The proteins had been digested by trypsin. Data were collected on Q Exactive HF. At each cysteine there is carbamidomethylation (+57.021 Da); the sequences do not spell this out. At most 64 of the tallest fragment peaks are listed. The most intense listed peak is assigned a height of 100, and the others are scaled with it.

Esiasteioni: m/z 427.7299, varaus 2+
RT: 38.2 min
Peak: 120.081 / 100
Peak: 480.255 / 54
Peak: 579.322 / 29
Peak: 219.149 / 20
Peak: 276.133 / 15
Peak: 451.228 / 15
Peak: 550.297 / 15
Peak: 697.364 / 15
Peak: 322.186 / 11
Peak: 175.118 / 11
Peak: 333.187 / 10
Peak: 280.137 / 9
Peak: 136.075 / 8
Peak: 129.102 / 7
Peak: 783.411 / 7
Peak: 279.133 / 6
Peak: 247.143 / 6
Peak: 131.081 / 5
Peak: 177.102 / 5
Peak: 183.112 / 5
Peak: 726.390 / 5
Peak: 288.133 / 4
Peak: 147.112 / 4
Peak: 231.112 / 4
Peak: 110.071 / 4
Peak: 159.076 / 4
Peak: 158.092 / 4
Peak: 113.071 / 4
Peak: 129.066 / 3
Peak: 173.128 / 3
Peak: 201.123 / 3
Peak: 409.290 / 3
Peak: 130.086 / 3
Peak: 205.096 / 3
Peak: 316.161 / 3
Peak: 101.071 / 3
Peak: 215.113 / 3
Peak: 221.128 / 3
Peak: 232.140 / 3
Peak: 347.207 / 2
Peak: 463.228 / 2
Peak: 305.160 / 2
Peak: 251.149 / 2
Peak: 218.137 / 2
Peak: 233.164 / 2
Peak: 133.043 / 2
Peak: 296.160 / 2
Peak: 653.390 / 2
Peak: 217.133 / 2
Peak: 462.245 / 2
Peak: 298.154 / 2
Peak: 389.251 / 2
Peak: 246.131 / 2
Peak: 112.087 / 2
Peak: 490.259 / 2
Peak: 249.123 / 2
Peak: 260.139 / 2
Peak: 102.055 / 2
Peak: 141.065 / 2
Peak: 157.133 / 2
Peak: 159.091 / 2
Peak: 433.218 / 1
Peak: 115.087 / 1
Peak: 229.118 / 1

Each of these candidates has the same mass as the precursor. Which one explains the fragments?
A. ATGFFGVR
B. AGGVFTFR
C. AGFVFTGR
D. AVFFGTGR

Option C: AGFVFTGR.

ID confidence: 0.99
Annotated peaks:
a2+: 101.071
imm R-NH3: 112.087
imm F: 120.081
b2+: 129.066
internal-TG-CO: 131.081
internal-TG-H2O: 141.065
y1-NH3+: 158.092
internal-TG: 159.076
y1+: 175.118
internal-GF-CO: 177.102
internal-GF: 205.096
y2-NH3+: 215.113
internal-FV-CO: 219.149
internal-FT-CO: 221.128
internal-FT-H2O: 231.112
y2+: 232.140
internal-FV: 247.143
internal-FT: 249.123
b3+: 276.133
y3-NH3+: 316.161
y3+: 333.187
y4-H2O+: 462.245
y4-NH3+: 463.228
y4+: 480.255
y5+: 579.322
y6+: 726.390
y7+: 783.411